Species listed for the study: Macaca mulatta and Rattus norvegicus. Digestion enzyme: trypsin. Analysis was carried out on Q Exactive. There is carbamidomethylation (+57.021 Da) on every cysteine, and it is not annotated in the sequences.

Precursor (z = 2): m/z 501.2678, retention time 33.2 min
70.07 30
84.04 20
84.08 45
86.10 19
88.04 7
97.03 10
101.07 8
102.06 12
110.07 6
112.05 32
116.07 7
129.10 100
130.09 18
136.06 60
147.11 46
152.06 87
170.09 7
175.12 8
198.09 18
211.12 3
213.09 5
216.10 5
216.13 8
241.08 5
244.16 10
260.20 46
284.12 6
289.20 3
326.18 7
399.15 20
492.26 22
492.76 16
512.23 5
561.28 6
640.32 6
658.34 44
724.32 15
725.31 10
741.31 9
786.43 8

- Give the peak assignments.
  y1 = 147.11, y2 = 260.20, y5 = 561.28, y6 = 658.34, y7 = 786.43, b2 = 216.10, y1-H2O = 129.10, y1-NH3 = 130.09, y6-H2O = 640.32, b2-H2O = 198.09, b3-H2O = 326.18, b7-H2O = 724.32, b7-NH3 = 725.31, a1 = 101.07, parent-H2O++ = 492.26, parent-NH3++ = 492.76, int(SK) = 216.13, int(PGE) = 284.12, int(PGED) = 399.15, int(PGEDL) = 512.23, immonium P = 70.07, immonium E-H2O = 84.04, immonium K-NH3 = 84.08, immonium L/I = 86.10, immonium D = 88.04, immonium E = 102.06

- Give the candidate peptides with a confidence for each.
  QSKPGEDLK
How sure: near certain
Next best: n/a

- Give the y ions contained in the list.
  y1, y2, y5, y6 and y7.

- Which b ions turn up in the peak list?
  b2.

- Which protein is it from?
  Microtubule-associated protein (MAP2, F6Y384, Macaca mulatta), residues 185 to 193; the same sequence is also encoded elsewhere (other genes: 1).

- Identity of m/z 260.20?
  The signal at m/z 260.20 is annotated y2: the last 2 residues (LK), charge 1+.